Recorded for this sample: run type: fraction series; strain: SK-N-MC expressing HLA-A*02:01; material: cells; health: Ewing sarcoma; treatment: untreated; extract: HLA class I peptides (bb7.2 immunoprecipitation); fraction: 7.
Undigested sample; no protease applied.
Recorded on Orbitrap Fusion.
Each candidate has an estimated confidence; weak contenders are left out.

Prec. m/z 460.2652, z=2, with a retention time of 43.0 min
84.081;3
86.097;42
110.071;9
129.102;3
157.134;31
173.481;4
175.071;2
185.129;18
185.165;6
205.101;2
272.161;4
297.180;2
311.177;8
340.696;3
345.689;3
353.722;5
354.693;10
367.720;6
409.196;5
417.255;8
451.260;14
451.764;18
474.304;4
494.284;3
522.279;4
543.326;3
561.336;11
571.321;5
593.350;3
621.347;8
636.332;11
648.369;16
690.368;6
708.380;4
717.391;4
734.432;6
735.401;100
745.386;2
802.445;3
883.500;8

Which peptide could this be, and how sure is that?
ALSSSSIRV
ID confidence: 99%

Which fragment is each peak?
imm(L/I) at 86.097, a2 at 157.134, internal SS at 175.071, b2 at 185.129, b3 at 272.161, p-H2O++ at 451.260, y4 at 474.304, y5-H2O at 543.326, y5 at 561.336, y6 at 648.369, y7-H2O at 717.391, y7 at 735.401, b8 at 802.445

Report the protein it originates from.
NudC domain-containing protein 3 (NUDCD3, Q8IVD9), residues 218 to 226.

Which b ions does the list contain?
b2, b3 and b8.